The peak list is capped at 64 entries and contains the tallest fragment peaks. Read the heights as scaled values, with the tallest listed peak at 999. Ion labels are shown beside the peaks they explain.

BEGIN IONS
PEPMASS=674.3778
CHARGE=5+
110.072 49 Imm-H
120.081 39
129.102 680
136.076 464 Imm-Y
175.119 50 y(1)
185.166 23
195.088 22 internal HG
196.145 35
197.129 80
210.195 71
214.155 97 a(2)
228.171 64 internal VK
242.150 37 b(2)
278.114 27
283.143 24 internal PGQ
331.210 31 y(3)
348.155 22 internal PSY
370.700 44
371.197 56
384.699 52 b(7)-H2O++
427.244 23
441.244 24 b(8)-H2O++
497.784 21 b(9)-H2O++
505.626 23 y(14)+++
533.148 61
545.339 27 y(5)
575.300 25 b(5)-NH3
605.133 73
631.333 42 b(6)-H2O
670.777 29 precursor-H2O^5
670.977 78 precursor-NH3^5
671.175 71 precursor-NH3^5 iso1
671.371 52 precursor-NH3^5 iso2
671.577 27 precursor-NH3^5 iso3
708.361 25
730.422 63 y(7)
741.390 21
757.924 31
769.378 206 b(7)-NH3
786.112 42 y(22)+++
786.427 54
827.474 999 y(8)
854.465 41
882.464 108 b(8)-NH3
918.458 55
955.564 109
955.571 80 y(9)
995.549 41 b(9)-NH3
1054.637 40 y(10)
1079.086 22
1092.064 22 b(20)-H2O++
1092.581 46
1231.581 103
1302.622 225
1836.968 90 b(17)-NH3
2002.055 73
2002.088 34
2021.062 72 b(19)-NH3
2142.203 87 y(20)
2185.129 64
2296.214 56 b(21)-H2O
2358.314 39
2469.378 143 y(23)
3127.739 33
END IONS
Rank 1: QLVNHGHILVDGSRVDIPSYLVKPGQTIGVR (90%)
Modified residues: none | Calculated mass: 3366.8524 Da | Mass error: +0.1 ppm | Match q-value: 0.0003 | From protein: Small ribosomal subunit protein uS4 (rpsD, P21466) | Protein positions: 112-142 | Taxon: Bacillus subtilis | Order taken from the database: Q1-L2, V3-I8, V10-D11, G12-I17, P18-L21, G25-Q26, T27-I28, G29-V30

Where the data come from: Origin (species): Bacillus subtilis subsp. subtilis str. 168. Recorded for this sample: strain: 168. The proteins had been digested by trypsin. Spectrometer: Q Exactive.